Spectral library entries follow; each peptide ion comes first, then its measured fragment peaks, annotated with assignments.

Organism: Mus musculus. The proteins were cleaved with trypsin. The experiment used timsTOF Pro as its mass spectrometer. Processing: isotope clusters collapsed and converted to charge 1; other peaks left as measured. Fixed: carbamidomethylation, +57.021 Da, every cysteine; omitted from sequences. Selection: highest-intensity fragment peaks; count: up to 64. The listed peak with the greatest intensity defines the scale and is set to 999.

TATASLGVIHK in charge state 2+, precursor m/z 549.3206
* (753.46,999) y7
* (925.55,808) y9
* (824.50,549) y8
* (553.35,532) y5
* (666.43,420) y6
* (996.58,146) y10
* (284.17,138) y2
* (735.45,137) y7-H2O
* (397.26,132) y3
* (907.53,131) y9-H2O
* (496.32,127) y4
* (256.13,120) b3-H2O
* (266.16,102) y2-H2O
* (529.30,95)
* (819.43,91)
* (274.14,91) b3
* (1079.62,88)
* (678.39,85)
* (706.35,80)
* (779.44,78)
* (329.18,77) ASLG internal
* (978.57,75) y10-H2O
* (696.40,75)
* (625.37,68)
* (607.35,68)
* (356.20,56)
* (806.49,55) y8-H2O
* (511.29,54)
* (624.37,52)
* (327.16,45) b4-H2O
* (672.42,44)
* (470.75,43)
* (610.34,42)
* (493.75,40)
* (541.32,40)
* (523.32,39)
* (797.44,39)
* (509.28,39)
* (339.20,38)
* (270.18,37) LGV internal
* (675.33,36)
* (470.29,36)
* (584.31,35)
* (404.25,35)
* (286.17,34)
* (718.42,34)
* (436.26,34)
* (442.27,34)
* (635.32,33)
* (412.22,32)
* (358.22,30)
* (407.24,30) GVIH internal
* (579.36,29)
* (684.37,29)
* (414.20,28) b5-H2O
* (331.14,28)
* (251.15,27) IH internal
* (933.51,25) b10-H2O
* (1431.82,24)
* (411.73,23)
* (410.24,23)
* (788.47,22)
* (850.47,21)
* (199.11,20)
P(correct): 99%